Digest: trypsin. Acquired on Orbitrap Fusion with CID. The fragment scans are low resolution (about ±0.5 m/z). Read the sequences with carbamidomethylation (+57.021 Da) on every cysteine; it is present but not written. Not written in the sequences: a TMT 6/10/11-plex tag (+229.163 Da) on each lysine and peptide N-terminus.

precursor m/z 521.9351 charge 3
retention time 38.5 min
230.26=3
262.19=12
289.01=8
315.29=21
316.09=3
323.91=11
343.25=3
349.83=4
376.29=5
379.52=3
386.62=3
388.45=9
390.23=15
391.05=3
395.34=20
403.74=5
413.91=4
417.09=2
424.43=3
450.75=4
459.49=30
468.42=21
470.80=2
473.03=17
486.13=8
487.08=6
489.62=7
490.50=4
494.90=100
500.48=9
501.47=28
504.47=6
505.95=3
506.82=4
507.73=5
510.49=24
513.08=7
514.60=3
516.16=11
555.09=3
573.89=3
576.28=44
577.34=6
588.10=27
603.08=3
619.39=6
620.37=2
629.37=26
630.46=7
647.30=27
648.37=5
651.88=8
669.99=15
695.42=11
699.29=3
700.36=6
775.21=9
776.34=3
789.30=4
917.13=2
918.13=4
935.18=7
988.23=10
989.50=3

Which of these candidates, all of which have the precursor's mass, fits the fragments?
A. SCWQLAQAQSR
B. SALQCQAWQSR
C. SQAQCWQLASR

(B)

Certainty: 99%
Explained peaks: 494.90 = b_7^2, 576.28 = y_4, 459.49 = b_6^2 or y_7-H2O^2, 588.10 = b_8^2, 647.30 = y_5, 629.37 = b_4, 468.42 = y_7^2, 315.29 = y_5-H2O^2 or b_4^2, 395.34 = b_5^2, 390.23 = y_3, 262.19 = y_2, 695.42 = b_10^2, 516.16 = precursor-H2O^3, 388.45 = y_6^2, 651.88 = b_9^2, 630.46 = b_4 13C, 577.34 = y_4 13C, 648.37 = y_5 13C, 391.05 = y_3 13C